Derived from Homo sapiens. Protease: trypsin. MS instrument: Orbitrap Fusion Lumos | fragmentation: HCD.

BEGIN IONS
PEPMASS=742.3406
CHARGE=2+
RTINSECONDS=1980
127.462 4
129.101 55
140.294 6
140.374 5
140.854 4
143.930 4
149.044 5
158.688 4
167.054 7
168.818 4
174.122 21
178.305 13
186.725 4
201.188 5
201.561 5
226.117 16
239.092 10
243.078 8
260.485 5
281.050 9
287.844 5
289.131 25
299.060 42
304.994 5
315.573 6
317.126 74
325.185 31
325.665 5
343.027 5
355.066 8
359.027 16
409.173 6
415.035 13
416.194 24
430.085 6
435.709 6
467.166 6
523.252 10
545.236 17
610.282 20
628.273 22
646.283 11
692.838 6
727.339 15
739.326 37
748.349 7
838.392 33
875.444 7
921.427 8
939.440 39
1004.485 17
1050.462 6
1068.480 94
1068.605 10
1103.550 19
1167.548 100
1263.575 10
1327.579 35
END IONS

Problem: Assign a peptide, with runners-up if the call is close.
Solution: (cam)-VC(cam)VETVESGAM(ox)TK [90%]

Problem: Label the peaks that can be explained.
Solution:
  129.10 a1+
  289.13 a2+
  317.13 b2+
  416.19 b3+
  523.25 y5+
  545.24 b4+
  610.28 y6+
  628.27 b5-H2O+
  646.28 b5+
  727.34 b6-H2O+
  739.33 y7+
  838.39 y8+
  875.44 y9-CH4SO+
  921.43 y9-H2O+
  939.44 y9+
  1004.49 y10-CH4SO+
  1050.46 y10-H2O+
  1068.48 y10+
  1103.55 y11-CH4SO+
  1167.55 y11+
  1263.58 y12-CH4SO+
  1327.58 y12+